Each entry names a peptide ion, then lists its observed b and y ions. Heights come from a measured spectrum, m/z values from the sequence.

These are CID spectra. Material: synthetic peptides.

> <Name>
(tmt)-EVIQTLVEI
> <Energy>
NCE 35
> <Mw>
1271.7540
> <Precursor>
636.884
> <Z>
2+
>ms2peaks
peak(261.145, 4) (y2);
peak(360.213, 3) (y3);
peak(458.281, 1) (b2);
peak(571.365, 100) (b3);
peak(574.345, 2) (y5);
peak(699.424, 2) (b4);
peak(800.472, 2) (b5);
peak(913.556, 10) (b6);
peak(914.556, 3) (y8);
peak(1012.624, 17) (b7);
peak(1141.667, 1) (b8)

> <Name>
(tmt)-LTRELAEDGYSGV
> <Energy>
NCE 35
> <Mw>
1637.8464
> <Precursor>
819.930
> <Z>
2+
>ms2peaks
peak(343.254, 2) (b1);
peak(444.302, 2) (b2);
peak(457.287, 3) (b6 2+);
peak(521.808, 11) (b7 2+);
peak(579.322, 100) (b8 2+);
peak(597.251, 1) (y6);
peak(598.283, 1) (y11 2+);
peak(600.403, 4) (b3);
peak(607.833, 9) (b9 2+);
peak(648.807, 1) (y12 2+);
peak(689.364, 25) (b10 2+);
peak(726.294, 3) (y7);
peak(729.446, 8) (b4);
peak(732.880, 15) (b11 2+);
peak(761.391, 27) (b12 2+);
peak(797.331, 8) (y8);
peak(842.530, 3) (b5);
peak(910.415, 3) (y9);
peak(913.567, 8) (b6);
peak(1039.458, 2) (y10);
peak(1042.609, 8) (b7);
peak(1157.636, 7) (b8);
peak(1214.658, 1) (b9);
peak(1296.607, 2) (y12);
peak(1377.721, 3) (b10)

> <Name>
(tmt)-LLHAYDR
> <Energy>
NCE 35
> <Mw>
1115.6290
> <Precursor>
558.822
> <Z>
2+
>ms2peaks
peak(175.119, 27) (y1);
peak(262.627, 2) (y4 2+);
peak(290.146, 4) (y2);
peak(332.721, 12) (b4 2+);
peak(343.254, 27) (b1);
peak(414.252, 6) (b5 2+);
peak(453.209, 6) (y3);
peak(456.338, 24) (b2);
peak(471.766, 28) (b6 2+);
peak(524.246, 13) (y4);
peak(593.397, 18) (b3);
peak(661.305, 28) (y5);
peak(664.434, 18) (b4);
peak(774.389, 33) (y6);
peak(827.498, 11) (b5);
peak(942.525, 100) (b6)

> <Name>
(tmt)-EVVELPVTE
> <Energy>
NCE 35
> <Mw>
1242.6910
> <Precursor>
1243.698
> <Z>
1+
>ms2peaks
peak(359.213, 8) (b1);
peak(445.229, 1) (y4);
peak(458.281, 21) (b2);
peak(557.350, 23) (b3);
peak(558.313, 16) (y5);
peak(686.392, 83) (b4);
peak(687.356, 97) (y6);
peak(799.476, 100) (b5);
peak(896.529, 4) (b6);
peak(995.597, 9) (b7);
peak(1096.645, 6) (b8)

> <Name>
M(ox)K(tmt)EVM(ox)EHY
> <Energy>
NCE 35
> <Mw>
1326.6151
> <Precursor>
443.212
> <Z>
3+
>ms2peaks
peak(182.081, 10) (y1);
peak(253.154, 29) (b2 2+);
peak(298.113, 14) (y4 2+);
peak(317.675, 100) (b3 2+);
peak(319.140, 11) (y2);
peak(347.647, 17) (y5 2+);
peak(367.209, 39) (b4 2+);
peak(412.168, 14) (y6 2+);
peak(448.183, 8) (y3);
peak(505.301, 40) (b2);
peak(573.778, 28) (b7 2+);
peak(590.797, 12) (y7 2+);
peak(595.218, 72) (y4);
peak(634.343, 10) (b3);
peak(694.286, 38) (y5);
peak(823.329, 20) (y6)

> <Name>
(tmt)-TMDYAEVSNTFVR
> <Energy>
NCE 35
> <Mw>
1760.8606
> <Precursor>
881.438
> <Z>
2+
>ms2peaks
peak(331.218, 10) (b1);
peak(421.256, 2) (y3);
peak(462.258, 10) (b2);
peak(522.303, 3) (y4);
peak(577.285, 100) (b3);
peak(636.346, 4) (y5);
peak(723.378, 14) (y6);
peak(740.349, 14) (b4);
peak(811.386, 14) (b5);
peak(822.447, 30) (y7);
peak(940.428, 33) (b6);
peak(951.489, 9) (y8);
peak(1022.527, 15) (y9);
peak(1039.497, 21) (b7);
peak(1126.529, 7) (b8);
peak(1185.590, 90) (y10);
peak(1240.572, 5) (b9);
peak(1300.617, 12) (y11);
peak(1341.619, 4) (b10);
peak(1431.657, 10) (y12);
peak(1488.688, 3) (b11);
peak(1587.756, 8) (b12)